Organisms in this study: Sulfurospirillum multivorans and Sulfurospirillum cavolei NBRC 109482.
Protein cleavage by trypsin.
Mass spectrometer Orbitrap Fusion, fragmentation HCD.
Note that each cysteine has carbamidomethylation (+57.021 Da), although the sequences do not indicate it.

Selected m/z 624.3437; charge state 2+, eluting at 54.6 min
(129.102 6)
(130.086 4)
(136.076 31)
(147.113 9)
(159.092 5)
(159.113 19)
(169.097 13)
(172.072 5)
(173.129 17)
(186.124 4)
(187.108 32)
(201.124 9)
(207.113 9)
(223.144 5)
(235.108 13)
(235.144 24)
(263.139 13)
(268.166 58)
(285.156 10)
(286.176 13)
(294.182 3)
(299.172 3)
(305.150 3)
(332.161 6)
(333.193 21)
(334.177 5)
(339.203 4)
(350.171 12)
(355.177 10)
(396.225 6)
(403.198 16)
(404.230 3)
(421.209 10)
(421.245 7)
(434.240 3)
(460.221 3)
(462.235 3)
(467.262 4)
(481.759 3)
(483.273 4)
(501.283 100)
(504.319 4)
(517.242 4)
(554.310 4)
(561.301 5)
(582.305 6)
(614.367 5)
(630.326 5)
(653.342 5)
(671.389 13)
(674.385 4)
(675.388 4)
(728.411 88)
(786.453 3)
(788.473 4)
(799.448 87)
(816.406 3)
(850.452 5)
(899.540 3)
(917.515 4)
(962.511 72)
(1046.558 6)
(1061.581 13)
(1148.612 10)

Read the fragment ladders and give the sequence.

Taking the precursor at m/z 624.3437 with its charge of 2+, we get a neutral mass of 1246.673 Da.

In the y series, reading runs from the C-terminus and begins at water plus a proton (19.018):
y1 147.113: +128.095 = K
y2 333.193: +186.080 = W
y3 404.230: +71.037 = A
y4 501.283: +97.053 = P
y5 614.367: +113.084 = L/I
y6 671.389: +57.022 = G
y7 728.411: +57.022 = G
y8 799.448: +71.037 = A
y9 962.511: +163.063 = Y
y10 1061.581: +99.070 = V
y11 1148.612: +87.031 = S
From: last y ion; to: whole peptide (MH+); difference: 99.07 = V

b-ion series, N-terminus onward, starting at 1.007 (a proton):
b2 187.108: +186.101 = a gap that could be S + V
b3 286.176: +99.068 = V

Sequence matched: VSVYAGGLPAWK (theoretical mass 1246.671 Da). The ladders do not distinguish L from I.

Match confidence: confident, 99%
Identified fragments: 129.10: y_1-H2O, 130.09: y_1-NH3, 136.08: immonium Y, 147.11: y_1, 159.09: immonium W, 159.11: a_2, 169.10: b_2-H2O, 187.11: b_2, 207.11: int. YA-CO, 235.11: int. YA, 235.14: int. VY-CO, 263.14: int. VY, 268.17: b_3-H2O, 286.18: b_3, 299.17: int. AGGL, 332.16: int. SVY-H2O, 333.19: y_2, 334.18: int. VYA, 339.20: int. GLPA, 350.17: int. SVY, 355.18: int. PAW, 404.23: y_3, 421.21: int. SVYA, 481.76: y_9^2, 483.27: y_4-H2O, 501.28: y_4, 614.37: y_5, 671.39: y_6, 728.41: y_7, 799.45: y_8, 962.51: y_9, 1061.58: y_10, 1148.61: y_11